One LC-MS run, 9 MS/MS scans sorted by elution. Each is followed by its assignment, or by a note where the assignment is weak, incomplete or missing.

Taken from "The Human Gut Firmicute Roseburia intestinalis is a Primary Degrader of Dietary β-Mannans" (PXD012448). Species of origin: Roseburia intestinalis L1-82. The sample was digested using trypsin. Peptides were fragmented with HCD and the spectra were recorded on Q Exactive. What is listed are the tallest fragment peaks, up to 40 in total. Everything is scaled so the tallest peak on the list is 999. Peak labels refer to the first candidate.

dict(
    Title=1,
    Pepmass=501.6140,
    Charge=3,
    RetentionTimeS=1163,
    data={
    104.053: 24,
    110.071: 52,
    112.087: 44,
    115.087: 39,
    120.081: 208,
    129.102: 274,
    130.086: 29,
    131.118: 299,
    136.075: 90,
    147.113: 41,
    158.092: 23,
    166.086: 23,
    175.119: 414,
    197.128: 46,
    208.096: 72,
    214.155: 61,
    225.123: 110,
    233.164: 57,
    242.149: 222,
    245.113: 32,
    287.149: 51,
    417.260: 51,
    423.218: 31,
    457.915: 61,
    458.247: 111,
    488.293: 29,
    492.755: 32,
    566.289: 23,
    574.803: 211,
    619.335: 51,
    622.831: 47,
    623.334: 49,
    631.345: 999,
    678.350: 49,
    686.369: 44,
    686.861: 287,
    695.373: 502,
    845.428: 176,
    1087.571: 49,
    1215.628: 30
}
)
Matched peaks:
104.053 → M immonium
112.087 → R-NH3 immonium
120.081 → F immonium
158.092 → y1-NH3
175.119 → y1
214.155 → a2
225.123 → b2-NH3
242.149 → b2
417.260 → int. LFR
423.218 → y7++
488.293 → y4
492.755 → y8-NH3++
566.289 → y9-NH3++
574.803 → y9++
619.335 → y5
622.831 → y10-NH3++
623.334 → y10-NH3++ 13C
631.345 → y10++
686.369 → y11-H2O++
686.861 → y11-NH3++
695.373 → y11++
845.428 → y7
Candidate peptides: {"IQLFRPEMNAKR": "very strong, 99%"}
Precursor mass error: +0.9 ppm
Cleavages seen: 7 of 11

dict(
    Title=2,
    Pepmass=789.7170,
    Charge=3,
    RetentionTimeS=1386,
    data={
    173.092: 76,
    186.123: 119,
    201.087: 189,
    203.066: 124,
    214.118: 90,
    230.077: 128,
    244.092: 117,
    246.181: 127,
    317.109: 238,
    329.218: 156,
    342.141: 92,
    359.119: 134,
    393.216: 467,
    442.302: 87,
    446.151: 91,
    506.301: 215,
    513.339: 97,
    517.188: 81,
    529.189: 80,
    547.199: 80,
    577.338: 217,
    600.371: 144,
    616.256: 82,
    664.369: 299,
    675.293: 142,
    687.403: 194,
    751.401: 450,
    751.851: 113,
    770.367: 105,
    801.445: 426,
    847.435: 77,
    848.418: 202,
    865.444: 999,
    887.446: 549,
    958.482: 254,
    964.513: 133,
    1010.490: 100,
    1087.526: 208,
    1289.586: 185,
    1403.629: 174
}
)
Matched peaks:
173.092 → int. AE-CO
186.123 → int. NV-CO
201.087 → int. AE
203.066 → int. DS
214.118 → int. NV
230.077 → int. DN
244.092 → b3
246.181 → y2
317.109 → int. SDN
329.218 → y3-CH4SO
359.119 → b4
393.216 → y3
442.302 → y4-CH4SO
446.151 → b5
506.301 → y4
513.339 → y5-CH4SO
529.189 → b6-H2O
547.199 → b6
577.338 → y5
600.371 → y6-CH4SO
664.369 → y6
675.293 → b7
687.403 → y7-CH4SO
751.401 → y7
751.851 → b15++
770.367 → b8-H2O
801.445 → y8-CH4SO
847.435 → y8-H2O
848.418 → y8-NH3
865.444 → y8
887.446 → b9
958.482 → b10
964.513 → y9
1087.526 → b11
1289.586 → b13
1403.629 → b14
Candidate peptides: {"GGEDSTKIVAESDNVNSSAIM[Oxidation]VK": "very strong, 99%"}
Precursor mass error: +0.9 ppm
Cleavages seen: 17 of 22

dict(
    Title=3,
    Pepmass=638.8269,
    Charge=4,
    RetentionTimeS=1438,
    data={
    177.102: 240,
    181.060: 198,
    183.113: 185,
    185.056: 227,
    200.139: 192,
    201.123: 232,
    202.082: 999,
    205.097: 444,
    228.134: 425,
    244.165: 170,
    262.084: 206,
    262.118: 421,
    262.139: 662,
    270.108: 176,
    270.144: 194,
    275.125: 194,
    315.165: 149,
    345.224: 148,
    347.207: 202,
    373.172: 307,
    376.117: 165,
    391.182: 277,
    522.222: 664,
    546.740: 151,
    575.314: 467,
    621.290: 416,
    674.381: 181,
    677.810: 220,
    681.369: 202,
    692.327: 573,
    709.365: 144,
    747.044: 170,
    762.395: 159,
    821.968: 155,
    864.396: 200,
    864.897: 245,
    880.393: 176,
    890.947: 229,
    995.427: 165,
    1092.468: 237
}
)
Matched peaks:
185.056 → b2-NH3
202.082 → b2
315.165 → b3
762.395 → y12++
890.947 → y14++
Candidate peptides: {"SNINNTKEQYELNRELAQM[Oxidation]LK": "weak, 60%"}

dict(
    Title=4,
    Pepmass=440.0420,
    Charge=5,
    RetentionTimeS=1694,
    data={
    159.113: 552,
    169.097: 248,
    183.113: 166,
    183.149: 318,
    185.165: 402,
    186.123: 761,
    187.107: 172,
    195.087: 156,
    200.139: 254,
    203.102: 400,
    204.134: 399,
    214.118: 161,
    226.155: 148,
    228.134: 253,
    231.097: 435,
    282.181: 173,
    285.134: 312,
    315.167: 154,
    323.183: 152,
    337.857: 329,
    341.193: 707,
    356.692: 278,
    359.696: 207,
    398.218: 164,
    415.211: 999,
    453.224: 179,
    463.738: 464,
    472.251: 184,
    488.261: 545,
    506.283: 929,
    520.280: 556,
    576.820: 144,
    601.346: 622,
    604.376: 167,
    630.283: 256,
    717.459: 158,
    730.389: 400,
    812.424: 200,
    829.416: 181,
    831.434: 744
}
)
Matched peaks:
183.113 → b2-NH3
186.123 → y2-H2O
187.107 → y2-NH3
195.087 → int. HG
200.139 → b2
203.102 → int. TE-CO
204.134 → y2
214.118 → int. NV
228.134 → int. LN
231.097 → int. TE
285.134 → int. FH
315.167 → b3
323.183 → y3-H2O
341.193 → y3
356.692 → y6-H2O++
398.218 → int. IFH
415.211 → b7++
463.738 → b8++
488.261 → y4
520.280 → b9++
576.820 → b10++
601.346 → y5
730.389 → y6
829.416 → b7
831.434 → y7
Candidate peptides: {"AKDTERQPILNVTEIFHGK": "very strong, 99%"}
Precursor mass error: +1.7 ppm
Cleavages seen: 12 of 18

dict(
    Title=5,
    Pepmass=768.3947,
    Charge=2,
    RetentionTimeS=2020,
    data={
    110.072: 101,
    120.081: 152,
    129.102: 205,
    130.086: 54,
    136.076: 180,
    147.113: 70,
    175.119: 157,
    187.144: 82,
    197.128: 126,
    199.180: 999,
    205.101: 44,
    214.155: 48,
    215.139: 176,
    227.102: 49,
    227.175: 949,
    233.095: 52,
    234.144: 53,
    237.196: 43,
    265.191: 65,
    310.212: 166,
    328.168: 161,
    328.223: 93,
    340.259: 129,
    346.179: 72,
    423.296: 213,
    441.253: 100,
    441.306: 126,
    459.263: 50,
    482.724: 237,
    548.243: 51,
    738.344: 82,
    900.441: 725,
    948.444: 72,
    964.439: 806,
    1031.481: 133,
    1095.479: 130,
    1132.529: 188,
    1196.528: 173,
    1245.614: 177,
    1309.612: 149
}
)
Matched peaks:
175.119 → y1
187.144 → int. LT-CO
197.128 → int. LT-H2O
199.180 → a2
205.101 → int. TM-CO
215.139 → int. LT
227.102 → int. PE
227.175 → b2
233.095 → int. TM
310.212 → int. ILT-H2O
328.168 → int. LTM-H2O
328.223 → int. ILT
340.259 → b3
346.179 → int. LTM
423.296 → b4-H2O
441.306 → b4
459.263 → int. ILTM
482.724 → y8++
548.243 → y9++
738.344 → y6
900.441 → y8-CH4SO
964.439 → y8
1031.481 → y9-CH4SO
1095.479 → y9
1132.529 → y10-CH4SO
1196.528 → y10
1245.614 → y11-CH4SO
1309.612 → y11
Candidate peptides: {"IILTMPETM[Oxidation]SVER": "very strong, 99%"}
Precursor mass error: +0.9 ppm
Cleavages seen: 6 of 12

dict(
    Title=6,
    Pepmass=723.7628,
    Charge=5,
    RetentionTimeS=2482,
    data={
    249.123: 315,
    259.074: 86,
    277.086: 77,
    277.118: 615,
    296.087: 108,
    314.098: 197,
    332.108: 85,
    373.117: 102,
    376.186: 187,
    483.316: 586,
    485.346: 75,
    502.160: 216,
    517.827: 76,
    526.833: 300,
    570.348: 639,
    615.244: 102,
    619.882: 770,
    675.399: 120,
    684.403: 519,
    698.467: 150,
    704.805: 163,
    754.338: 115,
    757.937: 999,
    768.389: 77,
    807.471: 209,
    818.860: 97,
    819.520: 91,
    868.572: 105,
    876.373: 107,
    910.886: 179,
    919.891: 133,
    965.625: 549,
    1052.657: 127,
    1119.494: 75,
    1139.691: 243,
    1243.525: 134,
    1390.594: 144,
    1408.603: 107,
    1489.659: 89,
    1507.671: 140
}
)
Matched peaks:
249.123 → int. FE-CO
259.074 → b2-H2O
277.086 → b2
277.118 → int. FE
314.098 → int. EDS-H2O
332.108 → int. EDS
373.117 → b3-H2O
376.186 → int. FVE
483.316 → y9++
485.346 → y4
502.160 → b4-H2O
517.827 → y10-H2O++
526.833 → y10++
570.348 → y11++
615.244 → b5-H2O
619.882 → y12++
675.399 → y13-H2O++
684.403 → y13++
698.467 → y6
704.805 → b11++
754.338 → b12++
757.937 → y14++
807.471 → y15++
818.860 → b13++
868.572 → y8
876.373 → b14++
910.886 → b15-H2O++
919.891 → b15++
965.625 → y9
1052.657 → y10
1139.691 → y11
1243.525 → b10-H2O
1390.594 → b11-H2O
1408.603 → b11
1489.659 → b12-H2O
1507.671 → b12
Candidate peptides: {"EM[Oxidation]NEILDREDFVEDSYVFEVSSPGLGRPLKK": "very strong, 99%"}
Precursor mass error: +4.6 ppm
Cleavages seen: 16 of 30

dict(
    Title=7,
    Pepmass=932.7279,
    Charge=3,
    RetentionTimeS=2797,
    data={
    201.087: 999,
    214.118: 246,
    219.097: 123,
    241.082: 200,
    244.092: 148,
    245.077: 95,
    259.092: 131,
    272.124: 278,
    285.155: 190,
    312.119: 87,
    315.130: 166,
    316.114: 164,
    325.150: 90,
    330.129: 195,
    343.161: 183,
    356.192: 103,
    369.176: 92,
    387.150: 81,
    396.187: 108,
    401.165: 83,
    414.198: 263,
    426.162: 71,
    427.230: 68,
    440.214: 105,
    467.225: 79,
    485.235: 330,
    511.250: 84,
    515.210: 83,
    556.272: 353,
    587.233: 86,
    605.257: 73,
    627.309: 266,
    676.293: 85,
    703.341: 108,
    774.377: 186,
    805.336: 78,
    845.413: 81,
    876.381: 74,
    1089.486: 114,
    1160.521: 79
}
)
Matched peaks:
201.087 → y2-H2O
214.118 → b3
219.097 → y2
241.082 → int. EE-H2O
244.092 → int. EN
245.077 → int. DE
259.092 → int. EE
272.124 → int. AAE
285.155 → b4
315.130 → int. AEN
316.114 → int. ADE
330.129 → y3-H2O
343.161 → int. AAAE
387.150 → int. ADEA
396.187 → b5-H2O
401.165 → y4-H2O
414.198 → b5
467.225 → b6-H2O
485.235 → b6
556.272 → b7
627.309 → b8
774.377 → b9
845.413 → b10
1089.486 → b12
1160.521 → b13
Candidate peptides: {"AAAAEAAAFADEAAEAEDSTAENEAAEEA": "strong, 90%"}
Precursor mass error: +3.2 ppm
Cleavages seen: 11 of 28

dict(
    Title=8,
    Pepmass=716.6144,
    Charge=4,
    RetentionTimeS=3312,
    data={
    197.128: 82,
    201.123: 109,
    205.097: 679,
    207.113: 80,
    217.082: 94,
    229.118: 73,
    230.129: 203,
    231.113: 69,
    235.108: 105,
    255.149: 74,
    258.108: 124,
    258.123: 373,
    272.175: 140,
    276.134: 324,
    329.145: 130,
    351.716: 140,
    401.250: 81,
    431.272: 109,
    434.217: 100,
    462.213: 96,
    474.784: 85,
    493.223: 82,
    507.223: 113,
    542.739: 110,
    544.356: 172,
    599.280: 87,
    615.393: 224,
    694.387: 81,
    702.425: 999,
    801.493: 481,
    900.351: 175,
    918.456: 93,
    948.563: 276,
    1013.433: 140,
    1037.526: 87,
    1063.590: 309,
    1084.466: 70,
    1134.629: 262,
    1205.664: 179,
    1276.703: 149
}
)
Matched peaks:
201.123 → int. LD-CO
205.097 → b2
217.082 → int. DT
229.118 → int. LD
258.108 → int. AAD
258.123 → b3-H2O
276.134 → b3
329.145 → int. AAAD
351.716 → y6++
401.250 → y7++
431.272 → y3
434.217 → a4
462.213 → b4
474.784 → y8++
544.356 → y4
615.393 → y5
702.425 → y6
801.493 → y7
948.563 → y8
1063.590 → y9
1134.629 → y10
1205.664 → y11
1276.703 → y12
Candidate peptides: {"GFAWLDTGNHDM[Oxidation]LLAAADFVSAIQKR": "very strong, 99%"}
Precursor mass error: +5.7 ppm
Cleavages seen: 13 of 25

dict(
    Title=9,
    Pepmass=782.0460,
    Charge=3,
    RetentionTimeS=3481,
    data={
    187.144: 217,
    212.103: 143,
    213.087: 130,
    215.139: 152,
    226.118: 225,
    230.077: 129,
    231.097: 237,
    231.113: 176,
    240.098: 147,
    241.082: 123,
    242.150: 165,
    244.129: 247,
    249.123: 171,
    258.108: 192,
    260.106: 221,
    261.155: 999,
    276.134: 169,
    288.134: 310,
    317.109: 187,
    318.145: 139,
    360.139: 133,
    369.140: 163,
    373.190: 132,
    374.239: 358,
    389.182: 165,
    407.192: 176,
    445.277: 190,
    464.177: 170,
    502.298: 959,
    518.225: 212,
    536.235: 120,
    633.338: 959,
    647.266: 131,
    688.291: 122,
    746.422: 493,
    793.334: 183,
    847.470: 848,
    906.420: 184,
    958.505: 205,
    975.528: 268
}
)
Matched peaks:
187.144 → int. TL-CO
213.087 → int. TE-H2O
215.139 → int. TL
230.077 → int. DN
231.097 → int. TE
231.113 → int. FT-H2O
240.098 → int. EQ-H2O
242.150 → int. QL
244.129 → y2-NH3
249.123 → int. FT
258.108 → int. EQ
260.106 → int. MGA
261.155 → y2
276.134 → int. FQ
288.134 → b3-H2O
317.109 → int. SDN
360.139 → int. TEE
373.190 → int. LMGA
374.239 → y3
389.182 → b4-H2O
407.192 → b4
445.277 → y4
464.177 → int. SDNF
502.298 → y5
518.225 → b5-H2O
536.235 → b5
633.338 → y6
647.266 → b6-H2O
746.422 → y7
793.334 → b7
847.470 → y8
906.420 → b8
958.505 → y9-NH3
975.528 → y9
Candidate peptides: {"ASFTEEQLSDNFQTLMGAINK": "very strong, 99%"}
Precursor mass error: +4.6 ppm
Cleavages seen: 12 of 20